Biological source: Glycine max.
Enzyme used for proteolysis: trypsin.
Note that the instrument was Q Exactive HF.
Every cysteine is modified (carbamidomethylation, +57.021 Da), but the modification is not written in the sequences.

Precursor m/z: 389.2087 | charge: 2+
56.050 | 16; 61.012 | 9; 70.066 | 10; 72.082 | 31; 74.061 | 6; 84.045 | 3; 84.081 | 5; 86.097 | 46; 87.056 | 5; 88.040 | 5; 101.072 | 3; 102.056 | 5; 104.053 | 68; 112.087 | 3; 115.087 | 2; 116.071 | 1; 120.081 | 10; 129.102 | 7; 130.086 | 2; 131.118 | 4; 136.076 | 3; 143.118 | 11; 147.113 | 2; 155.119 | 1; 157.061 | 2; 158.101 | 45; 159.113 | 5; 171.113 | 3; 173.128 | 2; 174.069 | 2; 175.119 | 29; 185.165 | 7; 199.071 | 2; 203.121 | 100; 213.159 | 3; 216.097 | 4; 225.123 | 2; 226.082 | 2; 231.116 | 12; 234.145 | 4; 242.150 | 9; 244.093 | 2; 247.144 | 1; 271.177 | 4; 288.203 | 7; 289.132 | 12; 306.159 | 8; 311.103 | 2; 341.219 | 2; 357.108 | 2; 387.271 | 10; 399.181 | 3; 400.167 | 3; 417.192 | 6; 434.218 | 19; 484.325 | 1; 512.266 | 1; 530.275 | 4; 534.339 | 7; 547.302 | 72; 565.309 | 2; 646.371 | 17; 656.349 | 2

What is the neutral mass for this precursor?
Neutral mass = 2 × (m/z − 1.00728) = 776.403 Da.

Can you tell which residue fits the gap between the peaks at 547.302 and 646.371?
The interval measures 99.069 and matches valine (V), residue mass 99.068.

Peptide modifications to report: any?
Modifications to report: none.

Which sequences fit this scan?
MVGALMR (confidence 85%)

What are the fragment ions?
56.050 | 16 [unassigned]; 61.012 | 9 [unassigned]; 70.066 | 10 [unassigned]; 72.082 | 31 [immonium V]; 74.061 | 6 [unassigned]; 84.045 | 3 [unassigned]; 84.081 | 5 [unassigned]; 86.097 | 46 [immonium L/I]; 87.056 | 5 [unassigned]; 88.040 | 5 [unassigned]; 101.072 | 3 [unassigned]; 102.056 | 5 [unassigned]; 104.053 | 68 [immonium M]; 112.087 | 3 [immonium R-NH3]; 115.087 | 2 [unassigned]; 116.071 | 1 [unassigned]; 120.081 | 10 [unassigned]; 129.102 | 7 [unassigned]; 130.086 | 2 [unassigned]; 131.118 | 4 [unassigned]; 136.076 | 3 [unassigned]; 143.118 | 11 [unassigned]; 147.113 | 2 [unassigned]; 155.119 | 1 [unassigned]; 157.061 | 2 [unassigned]; 158.101 | 45 [unassigned]; 159.113 | 5 [unassigned]; 171.113 | 3 [unassigned]; 173.128 | 2 [unassigned]; 174.069 | 2 [unassigned]; 175.119 | 29 [y1]; 185.165 | 7 [unassigned]; 199.071 | 2 [unassigned]; 203.121 | 100 [a2]; 213.159 | 3 [unassigned]; 216.097 | 4 [unassigned]; 225.123 | 2 [unassigned]; 226.082 | 2 [unassigned]; 231.116 | 12 [b2]; 234.145 | 4 [unassigned]; 242.150 | 9 [int GAL]; 244.093 | 2 [unassigned]; 247.144 | 1 [unassigned]; 271.177 | 4 [unassigned]; 288.203 | 7 [unassigned]; 289.132 | 12 [y2-NH3]; 306.159 | 8 [y2]; 311.103 | 2 [unassigned]; 341.219 | 2 [int VGAL]; 357.108 | 2 [unassigned]; 387.271 | 10 [unassigned]; 399.181 | 3 [unassigned]; 400.167 | 3 [unassigned]; 417.192 | 6 [unassigned]; 434.218 | 19 [unassigned]; 484.325 | 1 [unassigned]; 512.266 | 1 [unassigned]; 530.275 | 4 [y5-NH3]; 534.339 | 7 [unassigned]; 547.302 | 72 [y5]; 565.309 | 2 [unassigned]; 646.371 | 17 [y6]; 656.349 | 2 [unassigned]

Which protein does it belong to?
Terpene synthase metal-binding domain-containing protein (GLYMA_12G101700, A0A0R0H3H1), residues 1 to 7.